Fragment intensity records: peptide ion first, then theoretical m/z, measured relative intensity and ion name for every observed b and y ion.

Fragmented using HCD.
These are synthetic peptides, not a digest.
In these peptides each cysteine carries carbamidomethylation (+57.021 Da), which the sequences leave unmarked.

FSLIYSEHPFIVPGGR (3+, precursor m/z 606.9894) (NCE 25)
<pre>
235.108;16 = b2+
348.192;11 = b3+
386.215;9 = y4+
421.748;4 = y8++
461.276;5 = b4+
485.283;4 = y5+
490.277;4 = y9++
554.799;2 = y10++
598.315;18 = y11++
598.367;2 = y6+
679.846;100 = y12++
736.388;56 = y13++
745.436;2 = y7+
792.930;40 = y14++
836.446;24 = y15++
842.488;17 = y8+
979.547;1 = y9+
</pre>

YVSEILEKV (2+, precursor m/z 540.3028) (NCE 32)
<pre>
118.086;3 = y1+
246.181;25 = y2+
263.139;27 = b2+
350.171;3 = b3+
375.224;16 = y3+
479.214;4 = b4+
488.308;13 = y4+
601.392;13 = y5+
730.435;6 = y6+
817.467;100 = y7+
916.535;14 = y8+
</pre>

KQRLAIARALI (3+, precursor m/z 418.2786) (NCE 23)
<pre>
132.102;37 = y1+
207.135;6 = b3++
245.186;5 = y2+
263.677;9 = b4++
272.184;2 = y5++
299.195;27 = b5++
328.726;13 = y6++
355.737;33 = b6++
391.256;3 = b7++
469.306;2 = b8++
472.324;3 = y4+
498.837;10 = y9++
504.825;2 = b9++
526.346;1 = b4+
543.361;25 = y5+
561.367;16 = b10++
562.867;100 = y10++
597.383;3 = b5+
656.445;14 = y6+
727.482;5 = y7+
</pre>

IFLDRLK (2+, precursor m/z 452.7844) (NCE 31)
<pre>
147.113;2 = y1+
261.160;19 = b2+
322.708;4 = y5++
396.242;21 = y6++
416.298;12 = y3+
531.325;21 = y4+
644.409;100 = y5+
758.456;1 = b6+
791.477;63 = y6+
</pre>

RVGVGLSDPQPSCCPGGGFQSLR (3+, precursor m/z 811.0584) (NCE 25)
<pre>
175.119;3 = y1+
288.203;3 = y2+
375.235;6 = y3+
412.267;3 = b4+
441.246;4 = b9++
459.743;29 = y9++
505.275;10 = b10++
539.759;9 = y10++
553.801;3 = b11++
582.372;7 = b6+
597.317;7 = b12++
619.774;6 = y11++
669.404;5 = b7+
677.333;9 = b13++
707.383;5 = y6+
711.816;100 = y13++
757.348;14 = b14++
764.405;5 = y7+
784.431;58 = b8+
805.874;2 = b15++
821.426;9 = y8+
824.372;17 = y15++
881.484;2 = b9+
918.479;69 = y9+
1009.543;77 = b10+
1028.970;2 = b20++
1072.486;2 = b21++
1078.510;15 = y10+
1193.627;5 = b12+
1238.541;10 = y11+
1325.573;4 = y12+
1353.658;3 = b13+
1422.625;28 = y13+
1513.689;8 = b14+
</pre>

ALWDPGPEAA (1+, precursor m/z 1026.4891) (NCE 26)
<pre>
185.128;1 = b2+
387.187;10 = y4+
444.209;3 = y5+
486.235;4 = b4+
541.262;100 = y6+
583.287;2 = b5+
640.309;6 = b6+
656.289;18 = y7+
842.368;3 = y8+
866.404;4 = b8+
937.441;8 = b9+
</pre>

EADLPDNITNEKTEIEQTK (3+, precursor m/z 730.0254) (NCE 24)
<pre>
201.087;3 = b2+
316.114;10 = b3+
429.198;3 = b4+
660.836;3 = y11++
717.378;2 = y12++
774.399;4 = y13++
831.913;4 = y14++
848.436;1 = y7+
880.439;100 = y15++
936.981;5 = y16++
994.495;9 = y17++
</pre>

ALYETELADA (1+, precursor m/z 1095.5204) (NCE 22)
<pre>
348.192;2 = b3+
389.203;2 = y4+
477.234;9 = b4+
518.246;5 = y5+
578.282;13 = b5+
619.293;11 = y6+
707.325;67 = b6+
748.336;4 = y7+
820.409;88 = b7+
891.446;100 = b8+
911.399;6 = y8+
1006.473;56 = b9+
</pre>

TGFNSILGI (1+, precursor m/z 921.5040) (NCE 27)
<pre>
159.076;2 = b2+
302.207;15 = y3+
306.145;23 = b3+
420.188;77 = b4+
502.324;6 = y5+
507.220;81 = b5+
616.366;6 = y6+
620.304;100 = b6+
733.388;73 = b7+
763.435;2 = y7+
790.409;17 = b8+
</pre>

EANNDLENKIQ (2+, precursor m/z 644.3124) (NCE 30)
<pre>
147.076;100 = y1+
201.087;10 = b2+
260.160;17 = y2+
315.130;6 = b3+
388.255;16 = y3+
429.173;4 = b4+
502.298;28 = y4+
544.200;6 = b5+
631.341;36 = y5+
657.284;3 = b6+
744.425;29 = y6+
786.326;4 = b7+
859.452;17 = y7+
900.369;4 = b8+
973.495;10 = y8+
1028.464;4 = b9+
1087.538;8 = y9+
1141.548;17 = b10+
</pre>